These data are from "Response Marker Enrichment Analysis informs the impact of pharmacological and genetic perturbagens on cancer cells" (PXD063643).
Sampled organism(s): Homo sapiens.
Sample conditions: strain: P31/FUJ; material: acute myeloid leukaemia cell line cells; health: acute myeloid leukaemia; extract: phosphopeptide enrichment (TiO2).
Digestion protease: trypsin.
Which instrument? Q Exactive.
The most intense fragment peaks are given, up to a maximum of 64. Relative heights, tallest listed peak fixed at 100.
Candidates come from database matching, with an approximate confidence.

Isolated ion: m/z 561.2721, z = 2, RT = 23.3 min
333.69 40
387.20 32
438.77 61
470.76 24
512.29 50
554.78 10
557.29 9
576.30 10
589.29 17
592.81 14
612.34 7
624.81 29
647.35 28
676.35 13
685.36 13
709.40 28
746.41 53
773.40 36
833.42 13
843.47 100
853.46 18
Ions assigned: 843.47 -> y8; 746.41 -> y7; 512.29 -> prec-H3PO4 2+; 647.35 -> y6; 470.76 -> y9 2+; 576.30 -> y5
Ranked matches:
* T[Phospho]PPVALNSSR: 0.99
Chemical formula: C44H77N14O18P | Monoisotopic mass: 1120.5278 Da | Mass error: +1.7 ppm | Share of listed intensity explained: 44% | Backbone bonds with an ion: 5 of 9 | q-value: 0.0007 | From protein: Serine/arginine repetitive matrix protein 2 (SRRM2, Q9UQ35) | Taxon: Homo sapiens